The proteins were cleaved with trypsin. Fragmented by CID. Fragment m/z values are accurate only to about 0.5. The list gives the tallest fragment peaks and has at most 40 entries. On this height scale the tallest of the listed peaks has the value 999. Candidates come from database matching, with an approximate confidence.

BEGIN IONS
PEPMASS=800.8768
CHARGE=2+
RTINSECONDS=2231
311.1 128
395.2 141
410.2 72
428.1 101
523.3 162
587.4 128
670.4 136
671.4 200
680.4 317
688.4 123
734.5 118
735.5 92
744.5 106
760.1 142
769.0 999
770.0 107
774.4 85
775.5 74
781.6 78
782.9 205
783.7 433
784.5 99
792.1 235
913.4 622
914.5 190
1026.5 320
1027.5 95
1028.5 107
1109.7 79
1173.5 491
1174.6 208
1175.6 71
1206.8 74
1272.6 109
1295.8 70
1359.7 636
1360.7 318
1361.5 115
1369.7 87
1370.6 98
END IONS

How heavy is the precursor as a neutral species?
Evaluating 2 × (m/z − 1.00728) gives 1599.739 Da.

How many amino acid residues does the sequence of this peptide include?
The peptide has 13 residues.

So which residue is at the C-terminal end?
It is arginine (R).

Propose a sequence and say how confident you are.
IQSVM(+15.99)IDQM(+15.99)QYGR
Confidence: confident

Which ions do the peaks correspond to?
y3+ at 395.2; y4+ at 523.3; y7+ at 913.4; y8+ at 1026.5; y9+ at 1173.5; y9++ at 587.4; y10+ at 1272.6; y11+ at 1359.7; y11++ at 680.4; y12++ at 744.5; b4+ at 428.1; b6+ at 688.4; b11+ at 1369.7; b3-H2O+ at 311.1; b4-H2O+ at 410.2; b6-NH3+ at 671.4; y5+ or b6-H2O+ at 670.4; precursor-H2O++ at 792.1; y8+ 13C at 1027.5; y9+ 13C at 1174.6; y11+ 13C at 1360.7

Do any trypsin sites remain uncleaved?
There are none.

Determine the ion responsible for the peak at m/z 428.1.
Ion: b4+. m/z: 428.1. Corresponds to the first 4 residues (IQSV), charge 1+.